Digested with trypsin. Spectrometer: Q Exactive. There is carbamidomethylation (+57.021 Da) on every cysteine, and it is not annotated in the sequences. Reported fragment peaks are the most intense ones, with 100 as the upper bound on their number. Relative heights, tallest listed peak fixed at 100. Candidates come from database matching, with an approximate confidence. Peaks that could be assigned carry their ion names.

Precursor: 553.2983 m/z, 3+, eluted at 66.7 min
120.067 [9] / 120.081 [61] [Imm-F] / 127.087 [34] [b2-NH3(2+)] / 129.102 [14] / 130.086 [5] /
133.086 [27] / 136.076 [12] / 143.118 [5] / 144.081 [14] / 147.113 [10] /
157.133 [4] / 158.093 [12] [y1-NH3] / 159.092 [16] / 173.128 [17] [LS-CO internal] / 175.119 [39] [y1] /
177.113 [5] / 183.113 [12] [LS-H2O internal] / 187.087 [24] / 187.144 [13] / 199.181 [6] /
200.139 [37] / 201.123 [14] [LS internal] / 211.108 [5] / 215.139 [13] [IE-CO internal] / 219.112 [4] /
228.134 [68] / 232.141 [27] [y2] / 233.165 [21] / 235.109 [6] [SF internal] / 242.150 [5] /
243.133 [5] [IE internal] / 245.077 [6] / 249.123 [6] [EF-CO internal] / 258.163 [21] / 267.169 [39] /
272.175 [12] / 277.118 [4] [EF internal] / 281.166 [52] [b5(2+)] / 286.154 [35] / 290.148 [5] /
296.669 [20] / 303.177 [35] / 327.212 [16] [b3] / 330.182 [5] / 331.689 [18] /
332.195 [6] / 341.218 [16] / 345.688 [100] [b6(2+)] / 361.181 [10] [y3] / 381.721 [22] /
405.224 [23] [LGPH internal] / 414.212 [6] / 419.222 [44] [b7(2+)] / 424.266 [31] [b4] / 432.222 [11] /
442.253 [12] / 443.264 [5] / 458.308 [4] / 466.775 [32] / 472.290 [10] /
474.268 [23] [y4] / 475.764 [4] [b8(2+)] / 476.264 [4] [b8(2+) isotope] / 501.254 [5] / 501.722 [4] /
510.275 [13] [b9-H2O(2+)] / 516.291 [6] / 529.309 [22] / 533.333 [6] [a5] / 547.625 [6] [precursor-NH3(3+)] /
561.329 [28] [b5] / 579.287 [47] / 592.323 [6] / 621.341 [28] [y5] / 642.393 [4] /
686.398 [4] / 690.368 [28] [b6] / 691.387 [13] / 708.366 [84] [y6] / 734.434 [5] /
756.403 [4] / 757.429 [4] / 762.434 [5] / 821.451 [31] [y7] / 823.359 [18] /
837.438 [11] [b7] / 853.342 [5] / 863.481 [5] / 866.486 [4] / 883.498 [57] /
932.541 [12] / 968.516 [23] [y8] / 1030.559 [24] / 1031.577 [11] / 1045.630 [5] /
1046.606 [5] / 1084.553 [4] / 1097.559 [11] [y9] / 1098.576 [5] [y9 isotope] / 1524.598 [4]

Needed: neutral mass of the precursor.
Applying (m/z − 1.00728) × 3 yields 1656.873 Da.

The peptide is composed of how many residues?
Residue count: 14.

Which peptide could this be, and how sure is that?
RLGPHEFLSFIEGR, high

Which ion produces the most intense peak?
You are looking at b6(2+) at m/z 345.688, which corresponds to the first 6 residues (RLGPHE), charge 2+.